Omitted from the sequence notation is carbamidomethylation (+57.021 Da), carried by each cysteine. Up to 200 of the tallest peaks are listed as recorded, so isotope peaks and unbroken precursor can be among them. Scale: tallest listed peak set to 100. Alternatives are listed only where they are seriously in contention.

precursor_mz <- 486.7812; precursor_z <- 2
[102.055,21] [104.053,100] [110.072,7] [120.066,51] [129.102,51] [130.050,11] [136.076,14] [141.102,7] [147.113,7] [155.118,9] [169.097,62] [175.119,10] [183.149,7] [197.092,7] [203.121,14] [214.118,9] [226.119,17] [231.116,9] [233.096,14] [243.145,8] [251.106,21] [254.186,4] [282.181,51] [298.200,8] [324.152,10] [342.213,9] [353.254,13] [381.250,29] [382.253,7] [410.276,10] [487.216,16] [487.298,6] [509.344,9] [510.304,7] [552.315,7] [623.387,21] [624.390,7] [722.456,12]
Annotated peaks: 120.066 is y1 +T, 251.106 is y2 +M, 214.118 is b2 +VN, 342.213 is b3 +K, 510.304 is b5 +PA, 623.387 is b6 +I, 722.456 is b7 +V, 102.055 is y1-H2O, 233.096 is y2-H2O, 197.092 is b2-NH3, 141.102 is int(PA-CO), 169.097 is int(PA), 203.121 is int(VM-CO), 231.116 is int(VM), 243.145 is int(NK), 282.181 is int(PAI), 381.250 is int(PAIV), 410.276 is int(KPAI), 104.053 is immonium M, 382.253 is int(PAIV) isotope, 624.390 is b6 isotope
Interpretation: VNKPAIVMT, 99%
Mods: none
Error: +0.5 ppm
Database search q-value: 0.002
Cleavage: one end was not made by the enzyme

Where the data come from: The proteins were cleaved with trypsin. Source instrument: Q Exactive.